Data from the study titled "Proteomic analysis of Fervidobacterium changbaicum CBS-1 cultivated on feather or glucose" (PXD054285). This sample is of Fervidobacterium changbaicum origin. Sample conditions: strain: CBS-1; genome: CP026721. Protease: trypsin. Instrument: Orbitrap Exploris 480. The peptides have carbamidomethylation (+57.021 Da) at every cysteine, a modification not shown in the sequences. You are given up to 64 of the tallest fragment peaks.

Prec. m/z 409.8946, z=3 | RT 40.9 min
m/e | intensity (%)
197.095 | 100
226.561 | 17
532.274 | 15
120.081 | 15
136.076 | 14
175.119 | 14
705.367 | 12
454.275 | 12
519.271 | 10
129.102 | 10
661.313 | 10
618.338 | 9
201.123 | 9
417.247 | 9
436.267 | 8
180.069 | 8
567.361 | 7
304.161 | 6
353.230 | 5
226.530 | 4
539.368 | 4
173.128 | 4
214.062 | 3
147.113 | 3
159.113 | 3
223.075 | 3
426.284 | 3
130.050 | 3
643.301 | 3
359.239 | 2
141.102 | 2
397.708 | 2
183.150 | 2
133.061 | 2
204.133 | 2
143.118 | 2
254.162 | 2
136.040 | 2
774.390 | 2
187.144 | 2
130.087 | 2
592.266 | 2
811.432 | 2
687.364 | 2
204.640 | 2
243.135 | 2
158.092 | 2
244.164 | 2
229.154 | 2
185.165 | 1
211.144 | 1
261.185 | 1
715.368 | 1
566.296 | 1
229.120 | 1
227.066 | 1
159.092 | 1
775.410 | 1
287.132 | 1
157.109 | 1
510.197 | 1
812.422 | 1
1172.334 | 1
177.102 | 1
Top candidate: RPVTLEDIER (99%)
Molecular formula: C52H90N16O18; Monoisotopic mass: 1226.6619 Da; Precursor mass error: +0.1 ppm; Precursor neutral mass: 1226.662 Da; Order not fixed by the main ion series: R1-P2
Ion assignments:
y1-H2O 157.109
y1-NH3 158.092
y1 175.119
b2 254.162
y2-NH3 287.132
y2 304.161
b3 353.230
b7-NH3(2+) 397.708
y3 417.247
a4 426.284
b4-H2O 436.267
b4 454.275
y4 532.274
a5 539.368
b5 567.361
y5-H2O 643.301
y5 661.313
y6 774.390
b7 811.432